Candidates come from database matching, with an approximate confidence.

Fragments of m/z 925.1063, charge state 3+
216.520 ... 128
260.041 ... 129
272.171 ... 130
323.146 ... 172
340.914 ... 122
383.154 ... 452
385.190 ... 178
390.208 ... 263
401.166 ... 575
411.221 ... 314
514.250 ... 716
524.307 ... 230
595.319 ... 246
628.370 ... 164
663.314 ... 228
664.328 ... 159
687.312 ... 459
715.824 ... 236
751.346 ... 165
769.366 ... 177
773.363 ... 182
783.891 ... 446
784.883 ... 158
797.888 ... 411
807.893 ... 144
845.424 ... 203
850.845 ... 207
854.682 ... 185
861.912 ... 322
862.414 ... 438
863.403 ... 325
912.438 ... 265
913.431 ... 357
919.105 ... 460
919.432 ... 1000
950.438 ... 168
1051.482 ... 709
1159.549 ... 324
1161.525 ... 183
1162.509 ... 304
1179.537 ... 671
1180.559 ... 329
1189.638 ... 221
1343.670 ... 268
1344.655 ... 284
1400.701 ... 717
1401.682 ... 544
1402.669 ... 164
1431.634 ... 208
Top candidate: NNRQPYAVSELAGH[Carbamidomethyl]QTSAESWGTGR - 90%
Formula: C116H177N39O41; Mass error: +0.2 ppm; Explained intensity: 56%; Bond coverage: 12 of 24; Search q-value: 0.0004; Protein match: Large ribosomal subunit protein uL4 (Rpl4, Q9D8E6); Species: Mus musculus; Stretches of unproven order: N1-R3, Q4-Y6, A7-E10, A18-E19, S20-W21, G22-R25
Peak assignments:
216.520 ... 128 (?)
260.041 ... 129 (?)
272.171 ... 130 (?)
323.146 ... 172 (int(H[Carbamidomethyl]Q))
340.914 ... 122 (?)
383.154 ... 452 (?)
385.190 ... 178 (b3)
390.208 ... 263 (y4)
401.166 ... 575 (?)
411.221 ... 314 (?)
514.250 ... 716 (?)
524.307 ... 230 (?)
595.319 ... 246 (?)
628.370 ... 164 (?)
663.314 ... 228 (y6)
664.328 ... 159 (?)
687.312 ... 459 (y12++)
715.824 ... 236 (y13++)
751.346 ... 165 (y14++)
769.366 ... 177 (?)
773.363 ... 182 (b6)
783.891 ... 446 (?)
784.883 ... 158 (?)
797.888 ... 411 (b14++)
807.893 ... 144 (y15++)
845.424 ... 203 (?)
850.845 ... 207 (?)
854.682 ... 185 (?)
861.912 ... 322 (b15++)
862.414 ... 438 (b15++ iso1)
863.403 ... 325 (y8)
912.438 ... 265 (b16++)
913.431 ... 357 (?)
919.105 ... 460 (p-H2O+++)
919.432 ... 1000 (p-NH3+++)
950.438 ... 168 (y9)
1051.482 ... 709 (y10)
1159.549 ... 324 (b10)
1161.525 ... 183 (y11-H2O)
1162.509 ... 304 (y11-NH3)
1179.537 ... 671 (y11)
1180.559 ... 329 (?)
1189.638 ... 221 (?)
1343.670 ... 268 (b12)
1344.655 ... 284 (?)
1400.701 ... 717 (b13)
1401.682 ... 544 (?)
1402.669 ... 164 (?)
1431.634 ... 208 (?)

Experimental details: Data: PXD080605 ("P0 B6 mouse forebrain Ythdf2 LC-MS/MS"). The sample originates from Mus musculus. Forebrain lysate co-immunoprecipitated with Ythdf2 antibody or IgG on Protein A/G Dynabeads; SDS-PAGE, in-gel reduction, alkylation and trypsin/Lys-C digestion; C18 cleanup; nanoLC (PepMap C18, 50 cm) on a Q Exactive Plus. Recorded for this sample: strain: C57BL/6; material: forebrain; time: postnatal day 0; genotype: wild type; treatment: Ythdf2 antibody pull-down; extract: co-immunoprecipitation, in-gel digest. Proteins were digested with trypsin. MS/MS on Q Exactive Plus, fragmentation by HCD.